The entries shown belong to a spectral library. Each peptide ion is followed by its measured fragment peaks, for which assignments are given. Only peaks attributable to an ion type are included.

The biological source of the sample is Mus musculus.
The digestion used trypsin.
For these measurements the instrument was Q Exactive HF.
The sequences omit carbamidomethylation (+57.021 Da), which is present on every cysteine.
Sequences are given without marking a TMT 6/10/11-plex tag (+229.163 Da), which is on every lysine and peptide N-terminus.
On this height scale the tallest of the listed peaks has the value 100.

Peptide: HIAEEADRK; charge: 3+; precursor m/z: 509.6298
102.056 8 E immonium
110.072 19 H immonium
230.171 100 whole tag
266.693 20 y2++
339.234 16 a1
340.701 8 b4++
359.725 11 y4++
367.230 48 b1
376.276 25 y1
424.246 8 y5++
480.314 20 b2
515.351 9 y2-NH3
524.286 6 y7++
532.378 7 y2
551.351 12 b3
580.829 9 y8++
630.379 7 y3-NH3
680.394 13 b4
701.416 6 y4-NH3
995.500 5 b7
1030.541 6 y7-NH3
1047.564 11 y7
1160.651 7 y8
Reliability: 99%

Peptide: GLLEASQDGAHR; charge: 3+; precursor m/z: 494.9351
101.072 13 Q immonium
102.056 29 E immonium
110.072 61 H immonium
112.087 9 R-NH3 immonium
158.093 14 y1-NH3
175.119 68 y1
216.098 7 int. SQ
230.170 73 whole tag
266.125 8 int. GAH
287.192 29 b1
295.152 10 y2-NH3
312.178 16 y2
372.281 35 a2
400.276 100 b2
423.210 9 y4-NH3
440.237 68 y4
485.365 20 a3
513.361 79 b3
555.264 29 y5
614.409 24 a4
642.403 93 b4
666.296 16 y6-NH3
683.323 10 y6
713.441 16 b5
770.356 12 y7
782.463 6 b6-H2O
Reliability: 99%

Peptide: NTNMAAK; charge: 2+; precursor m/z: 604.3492
230.171 100 whole tag
316.219 7 a1
344.213 19 b1
376.276 32 y1
417.267 8 a2
445.262 9 b2
447.314 20 y2
518.351 16 y3
531.311 5 a3
559.305 22 b3
595.836 8 parent-NH3++
649.391 9 y4
662.350 11 a4
690.347 16 b4
761.382 18 b5
763.437 5 y5
832.421 9 b6
864.483 5 y6
Reliability: 99%

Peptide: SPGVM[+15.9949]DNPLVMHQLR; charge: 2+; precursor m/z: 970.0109
110.072 25 H immonium
158.093 8 y1-NH3
175.119 34 y1
230.170 100 whole tag
289.207 33 a1
317.202 51 b1
471.278 10 b3
542.351 29 a4
570.345 10 b4
684.362 9 y5
768.409 12 b6-CH4SO
882.453 11 b7-CH4SO
938.010 7 parent-CH4SO++
938.513 11 parent-CH4SO++ M+1
993.568 18 y8
1107.611 24 y9
1305.675 7 y11-CH4SO
1558.818 11 y14-CH4SO
1559.822 11 y14-CH4SO M+1
Reliability: 99%